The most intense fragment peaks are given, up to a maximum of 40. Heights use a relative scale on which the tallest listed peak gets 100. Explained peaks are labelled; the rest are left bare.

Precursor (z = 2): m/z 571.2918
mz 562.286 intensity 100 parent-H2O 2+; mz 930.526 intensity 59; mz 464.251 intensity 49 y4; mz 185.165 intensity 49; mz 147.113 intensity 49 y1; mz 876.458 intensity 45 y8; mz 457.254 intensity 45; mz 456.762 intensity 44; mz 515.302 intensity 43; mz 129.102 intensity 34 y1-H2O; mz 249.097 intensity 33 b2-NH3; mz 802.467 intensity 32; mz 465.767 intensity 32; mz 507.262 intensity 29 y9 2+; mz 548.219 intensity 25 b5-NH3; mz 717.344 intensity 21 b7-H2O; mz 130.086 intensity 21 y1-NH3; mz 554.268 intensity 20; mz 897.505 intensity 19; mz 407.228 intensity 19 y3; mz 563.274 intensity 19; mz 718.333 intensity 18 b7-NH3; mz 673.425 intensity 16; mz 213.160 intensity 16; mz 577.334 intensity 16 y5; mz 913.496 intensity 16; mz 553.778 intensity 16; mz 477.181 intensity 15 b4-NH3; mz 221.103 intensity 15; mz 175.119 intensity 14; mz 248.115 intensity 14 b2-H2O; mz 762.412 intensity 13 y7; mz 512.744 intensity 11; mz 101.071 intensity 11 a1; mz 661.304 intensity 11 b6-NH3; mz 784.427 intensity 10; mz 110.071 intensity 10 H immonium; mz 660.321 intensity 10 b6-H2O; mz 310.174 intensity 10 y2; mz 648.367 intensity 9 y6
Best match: QHNNALGPYK
ID confidence: 0.99
Formula: C50H76N16O15
Error: +1.3 ppm

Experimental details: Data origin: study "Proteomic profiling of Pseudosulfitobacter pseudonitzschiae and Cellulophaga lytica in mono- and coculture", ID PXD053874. Organisms in this study: Cellulophaga lytica and Pseudosulfitobacter pseudonitzschiae. Conditions of this sample: material: cells from agar colonies; medium: RMAR agar (1.2% agar). The digesting enzyme was trypsin. Fragmentation: HCD; instrument: Orbitrap Exploris 480.